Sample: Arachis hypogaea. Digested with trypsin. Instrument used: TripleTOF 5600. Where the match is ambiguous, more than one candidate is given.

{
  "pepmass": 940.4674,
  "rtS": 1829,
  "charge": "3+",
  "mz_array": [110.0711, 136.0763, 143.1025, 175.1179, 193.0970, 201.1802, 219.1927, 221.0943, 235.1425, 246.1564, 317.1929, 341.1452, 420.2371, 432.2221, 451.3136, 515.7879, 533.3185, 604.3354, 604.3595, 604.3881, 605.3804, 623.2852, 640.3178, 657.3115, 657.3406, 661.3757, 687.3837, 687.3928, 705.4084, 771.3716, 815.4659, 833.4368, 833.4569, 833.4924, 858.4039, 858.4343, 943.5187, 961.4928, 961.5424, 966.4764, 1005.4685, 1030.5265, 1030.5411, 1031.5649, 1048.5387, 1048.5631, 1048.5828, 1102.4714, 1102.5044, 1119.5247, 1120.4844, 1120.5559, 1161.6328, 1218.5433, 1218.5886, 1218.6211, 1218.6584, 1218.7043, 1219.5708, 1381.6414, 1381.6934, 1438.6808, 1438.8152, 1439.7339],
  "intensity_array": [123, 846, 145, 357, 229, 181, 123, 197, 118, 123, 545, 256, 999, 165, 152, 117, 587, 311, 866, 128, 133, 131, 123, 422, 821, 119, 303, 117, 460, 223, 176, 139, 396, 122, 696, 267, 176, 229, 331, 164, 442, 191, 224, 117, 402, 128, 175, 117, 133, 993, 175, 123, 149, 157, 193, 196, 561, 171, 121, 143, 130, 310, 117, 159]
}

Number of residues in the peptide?
Peptide length = 23 residues.

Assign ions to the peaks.
immonium Y at 136.0763; y_1 at 175.1179; y_2 at 246.1564; y_3 at 317.1929; internal PQD at 341.1452; b_1 at 420.2371; y_4 at 432.2221; b_2 at 533.3185; b_3 at 604.3595; y_6 at 657.3406; b_4-H2O at 687.3928; b_4 at 705.4084; y_7 at 771.3716; b_5-H2O at 815.4659; b_5 at 833.4569; y_8 at 858.4039; b_6-H2O at 943.5187; b_6 at 961.5424; y_9 at 1005.4685; b_7-H2O at 1030.5411; b_7 at 1048.5631; y_10-NH3 at 1102.5044; y_10 at 1119.5247; b_8 at 1161.6328; y_11 at 1218.5886; b_9 at 1218.6584; y_12 at 1381.6414; y_13 at 1438.6808

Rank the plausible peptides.
  [+304.2054]-DLATQQSLGYGYVNFSNPQDAAR [99%]

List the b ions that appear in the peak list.
b1, b2, b3, b4, b5, b6, b7, b8 and b9.

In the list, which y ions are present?
y1, y2, y3, y4, y6, y7, y8, y9, y10, y11, y12 and y13.